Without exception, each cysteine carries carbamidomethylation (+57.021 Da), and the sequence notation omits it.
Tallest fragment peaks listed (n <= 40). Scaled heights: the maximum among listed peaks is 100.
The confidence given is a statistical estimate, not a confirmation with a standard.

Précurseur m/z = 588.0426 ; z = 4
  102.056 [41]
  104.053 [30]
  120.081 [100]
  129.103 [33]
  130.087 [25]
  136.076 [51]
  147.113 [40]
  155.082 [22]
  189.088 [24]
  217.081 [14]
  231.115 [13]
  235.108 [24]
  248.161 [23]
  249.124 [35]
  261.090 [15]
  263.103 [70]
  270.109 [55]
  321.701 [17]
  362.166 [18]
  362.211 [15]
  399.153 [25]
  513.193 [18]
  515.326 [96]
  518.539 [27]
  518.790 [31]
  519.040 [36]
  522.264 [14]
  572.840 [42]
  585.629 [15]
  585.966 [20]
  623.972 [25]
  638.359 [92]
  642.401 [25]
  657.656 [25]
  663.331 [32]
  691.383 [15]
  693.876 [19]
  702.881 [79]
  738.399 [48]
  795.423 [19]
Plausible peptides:
#1 FDVPGDENAEMDARTILLNTK: near certain
Modifications: none | Formula: C100H161N27O36S | Share of listed intensity explained: 69% | Bonds covered: 10 of 20 | Taxon: Homo sapiens | Precursor neutral mass: 2348.141 Da
Fragment ions:
  102.056 [41] imm E
  104.053 [30] imm M
  120.081 [100] imm F
  129.103 [33] y1-18
  130.087 [25] y1-17
  136.076 [51] ?
  147.113 [40] y1
  155.082 [22] internal PG
  189.088 [24] ?
  217.081 [14] ?
  231.115 [13] ?
  235.108 [24] a2
  248.161 [23] y2
  249.124 [35] ?
  261.090 [15] internal EM
  263.103 [70] b2
  270.109 [55] internal PGD
  321.701 [17] ?
  362.166 [18] ?
  362.211 [15] ?
  399.153 [25] internal PGDE
  513.193 [18] internal PGDEN
  515.326 [96] y9^2+
  518.539 [27] ?
  518.790 [31] ?
  519.040 [36] ?
  522.264 [14] ?
  572.840 [42] y10^2+
  585.629 [15] ?
  585.966 [20] ?
  623.972 [25] ?
  638.359 [92] y11^2+
  642.401 [25] ?
  657.656 [25] ?
  663.331 [32] y18^3+
  691.383 [15] ?
  693.876 [19] y12-18^2+
  702.881 [79] y12^2+
  738.399 [48] y13^2+
  795.423 [19] y14^2+

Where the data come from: The analysed material came from Homo sapiens. The sample: material: colorectal tissue, microdissected cells (FFPE); clinical group: adenoma. Digestion of the proteins employed trypsin. Fragmentation was done with HCD.